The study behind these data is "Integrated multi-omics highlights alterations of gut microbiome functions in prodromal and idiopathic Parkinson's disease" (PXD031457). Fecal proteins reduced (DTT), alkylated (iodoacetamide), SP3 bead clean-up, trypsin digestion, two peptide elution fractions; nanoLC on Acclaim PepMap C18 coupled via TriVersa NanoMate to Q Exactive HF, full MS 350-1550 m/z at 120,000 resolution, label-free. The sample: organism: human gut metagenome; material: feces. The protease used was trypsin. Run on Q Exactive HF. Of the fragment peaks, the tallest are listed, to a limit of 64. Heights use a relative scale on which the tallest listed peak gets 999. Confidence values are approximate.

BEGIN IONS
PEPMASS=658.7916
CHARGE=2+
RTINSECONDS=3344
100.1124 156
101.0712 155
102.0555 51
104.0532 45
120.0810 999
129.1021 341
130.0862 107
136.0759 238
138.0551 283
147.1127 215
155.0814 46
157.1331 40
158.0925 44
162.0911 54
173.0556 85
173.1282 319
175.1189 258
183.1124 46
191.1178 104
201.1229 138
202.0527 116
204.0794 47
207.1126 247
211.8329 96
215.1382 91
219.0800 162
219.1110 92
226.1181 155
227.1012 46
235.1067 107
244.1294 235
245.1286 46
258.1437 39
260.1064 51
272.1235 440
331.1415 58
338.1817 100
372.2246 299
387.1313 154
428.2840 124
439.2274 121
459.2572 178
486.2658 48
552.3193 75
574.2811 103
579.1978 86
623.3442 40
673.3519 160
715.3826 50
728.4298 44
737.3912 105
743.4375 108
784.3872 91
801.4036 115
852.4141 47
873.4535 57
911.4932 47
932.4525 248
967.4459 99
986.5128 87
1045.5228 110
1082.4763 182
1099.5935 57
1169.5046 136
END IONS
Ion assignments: 175.1189 y1 +R; 338.1817 y2 +Y; 439.2274 y3 +T; 552.3193 y4 +L; 623.3442 y5 +A; 737.3912 y6 +N; 852.4141 y7 +D; 967.4459 y8 +D; 1082.4763 y9 +D; 1169.5046 y10 +S; 235.1067 b2 +FS; 158.0925 y1-NH3; 207.1126 a2; 120.0810 immonium F; 136.0759 immonium Y
Peptide: FSDDDNALTYR, probability 0.99
Formula: C56H81N15O22
Monoisotopic mass: 1315.5681 Da
Precursor error: +0.4 ppm
Share of listed intensity explained: 32%
Order not fixed by the main ion series: none
Likely interfering peptide: DGVIMQVDSPQK [z=2] - 147.1127 y1; 173.0556 b2; 272.1235 b3; 372.2246 y3; 459.2572 y4; 574.2811 y5; 673.3519 y6; 801.4036 y7; 932.4525 y8; 1045.5228 y9